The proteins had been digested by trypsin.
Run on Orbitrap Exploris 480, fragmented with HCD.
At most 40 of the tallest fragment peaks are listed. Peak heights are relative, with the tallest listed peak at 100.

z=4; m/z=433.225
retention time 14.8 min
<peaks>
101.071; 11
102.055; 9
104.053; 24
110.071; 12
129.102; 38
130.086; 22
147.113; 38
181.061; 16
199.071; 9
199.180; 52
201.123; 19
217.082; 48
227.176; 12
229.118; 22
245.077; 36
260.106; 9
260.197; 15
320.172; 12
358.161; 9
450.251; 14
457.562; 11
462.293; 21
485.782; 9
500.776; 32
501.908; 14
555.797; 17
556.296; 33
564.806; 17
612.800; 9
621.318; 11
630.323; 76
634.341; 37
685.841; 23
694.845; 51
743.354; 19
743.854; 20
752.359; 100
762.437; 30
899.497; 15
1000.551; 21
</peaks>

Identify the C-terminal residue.
Lysine, i.e. K.

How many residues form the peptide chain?
It contains 15 residues.

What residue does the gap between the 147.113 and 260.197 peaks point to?
With a residue mass of 113.084, leucine or isoleucine (L/I) matches the gap of 113.084.

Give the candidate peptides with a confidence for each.
ILDEMQTHKGDTTLK
Assignment confidence: 0.99
Close rivals: none

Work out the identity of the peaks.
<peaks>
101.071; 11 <imm. Q>
102.055; 9 <imm. E>
104.053; 24 <imm. M>
110.071; 12 <imm. H>
129.102; 38 <y1-H2O>
130.086; 22 <y1-NH3>
147.113; 38 <y1>
181.061; 16 <n/a>
199.071; 9 <internal DT-H2O>
199.180; 52 <a2>
201.123; 19 <internal LD-CO>
217.082; 48 <internal DT>
227.176; 12 <b2>
229.118; 22 <internal LD>
245.077; 36 <internal DE>
260.106; 9 <internal MQ>
260.197; 15 <y2>
320.172; 12 <n/a>
358.161; 9 <internal LDE>
450.251; 14 <y8 2+>
457.562; 11 <n/a>
462.293; 21 <y4>
485.782; 9 <n/a>
500.776; 32 <y9 2+>
501.908; 14 <y13 3+>
555.797; 17 <y10-H2O 2+>
556.296; 33 <y10-NH3 2+>
564.806; 17 <y10 2+>
612.800; 9 <n/a>
621.318; 11 <y11-H2O 2+>
630.323; 76 <y11 2+>
634.341; 37 <y6>
685.841; 23 <y12-H2O 2+>
694.845; 51 <y12 2+>
743.354; 19 <y13-H2O 2+>
743.854; 20 <y13-H2O 2+ iso1>
752.359; 100 <y13 2+>
762.437; 30 <y7>
899.497; 15 <y8>
1000.551; 21 <y9>
</peaks>